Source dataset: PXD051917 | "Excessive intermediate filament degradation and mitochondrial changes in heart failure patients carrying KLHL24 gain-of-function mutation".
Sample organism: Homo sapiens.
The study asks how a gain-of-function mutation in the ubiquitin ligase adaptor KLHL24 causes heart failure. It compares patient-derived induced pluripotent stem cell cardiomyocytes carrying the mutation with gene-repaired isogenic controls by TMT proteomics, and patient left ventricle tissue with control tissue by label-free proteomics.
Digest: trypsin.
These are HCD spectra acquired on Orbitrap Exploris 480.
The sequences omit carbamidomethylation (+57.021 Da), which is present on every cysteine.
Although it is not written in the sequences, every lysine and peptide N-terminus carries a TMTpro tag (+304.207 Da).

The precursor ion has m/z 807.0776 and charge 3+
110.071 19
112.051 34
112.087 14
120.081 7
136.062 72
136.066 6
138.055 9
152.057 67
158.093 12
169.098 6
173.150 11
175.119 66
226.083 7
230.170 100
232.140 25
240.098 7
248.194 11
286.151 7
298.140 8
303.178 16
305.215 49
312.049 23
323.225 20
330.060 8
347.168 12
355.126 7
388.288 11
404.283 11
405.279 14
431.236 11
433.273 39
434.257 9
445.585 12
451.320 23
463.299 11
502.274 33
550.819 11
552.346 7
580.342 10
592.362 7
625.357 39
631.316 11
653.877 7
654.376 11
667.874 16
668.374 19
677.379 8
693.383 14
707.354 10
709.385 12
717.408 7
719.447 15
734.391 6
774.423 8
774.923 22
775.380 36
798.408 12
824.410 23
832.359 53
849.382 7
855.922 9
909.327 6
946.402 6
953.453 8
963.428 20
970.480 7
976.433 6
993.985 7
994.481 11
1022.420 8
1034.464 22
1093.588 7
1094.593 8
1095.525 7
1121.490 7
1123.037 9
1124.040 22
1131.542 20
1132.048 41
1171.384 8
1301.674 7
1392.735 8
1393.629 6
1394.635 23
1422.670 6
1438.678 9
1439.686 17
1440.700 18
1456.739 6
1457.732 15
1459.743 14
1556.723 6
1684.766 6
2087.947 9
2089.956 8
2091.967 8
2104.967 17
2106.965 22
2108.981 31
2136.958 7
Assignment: QFEDEKANW[+31.9898]EAQQR
Probability correct: 90%
Mods: dioxidation on W9
Calculated mass: 2418.2061 Da
Bond coverage: 13 of 13
Protein's organism: Homo sapiens
Order not fixed by the main ion series: none
Peak annotations:
175.119,y1
303.178,y2
431.236,y3
502.274,y4
631.316,y5
849.382,y6
963.428,y7
1034.464,y8
798.408,y10 2+
855.922,y11 2+
993.985,y13 2+
433.273,b1
580.342,b2
709.385,b3
824.410,b4
953.453,b5
693.383,b6 2+
158.093,y1-NH3
286.151,y2-NH3
832.359,y6-NH3
946.402,y7-NH3
405.279,a1
552.346,a2
677.379,internal DEK
112.087,immonium R-NH3
120.081,immonium F
305.215,cleaved tag
994.481,y13 2+ iso1